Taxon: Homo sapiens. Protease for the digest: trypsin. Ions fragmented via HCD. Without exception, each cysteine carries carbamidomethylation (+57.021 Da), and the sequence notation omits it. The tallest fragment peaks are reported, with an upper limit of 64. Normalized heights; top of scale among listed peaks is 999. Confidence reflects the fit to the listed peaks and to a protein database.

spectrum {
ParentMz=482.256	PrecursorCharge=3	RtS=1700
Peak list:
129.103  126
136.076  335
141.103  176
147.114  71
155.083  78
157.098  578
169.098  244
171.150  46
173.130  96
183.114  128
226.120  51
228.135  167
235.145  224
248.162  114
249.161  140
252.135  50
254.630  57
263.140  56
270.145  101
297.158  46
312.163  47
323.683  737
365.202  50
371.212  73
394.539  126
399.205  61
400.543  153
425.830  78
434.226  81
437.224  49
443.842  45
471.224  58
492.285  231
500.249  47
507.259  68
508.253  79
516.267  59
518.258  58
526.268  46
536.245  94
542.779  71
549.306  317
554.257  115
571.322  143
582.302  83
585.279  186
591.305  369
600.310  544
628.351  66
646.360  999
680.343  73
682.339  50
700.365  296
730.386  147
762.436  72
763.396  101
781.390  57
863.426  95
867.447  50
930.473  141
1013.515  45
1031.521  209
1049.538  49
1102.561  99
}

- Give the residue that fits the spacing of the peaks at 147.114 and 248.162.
  Here the gap is 101.048, a match for threonine (T) with its residue mass of 101.048.

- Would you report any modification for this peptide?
  None.

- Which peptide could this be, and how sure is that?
  VGAPATGSGTPGPFTK, confident, 99%

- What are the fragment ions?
  646.360 y6; 323.683 y6^2+; 157.098 b2; 600.310 y13-H2O^2+; 549.306 y5; 169.098 int AP; 492.285 y4; 1031.521 y11-H2O; 141.103 int AP-CO; 228.135 b3; 730.386 y7-NH3; 930.473 y10-H2O; 129.103 a2; 248.162 y2; 270.145 int PAT; 1102.561 y12-H2O; 155.083 int PG; 680.343 b9-H2O; 147.114 y1; 628.351 y6-H2O; 399.205 int PGPF; 516.267 y11-H2O^2+; 471.224 int PATGSG; 781.390 b10-H2O; 226.120 int GAP; 252.135 int PGP; 365.202 y7-H2O^2+; 1049.538 y11; 500.249 int PGPFT; 297.158 int GAPA

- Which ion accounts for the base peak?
  The signal at m/z 646.360 is annotated y6: the last 6 residues (PGPFTK), charge 1+.

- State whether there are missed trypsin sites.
  No missed cleavages.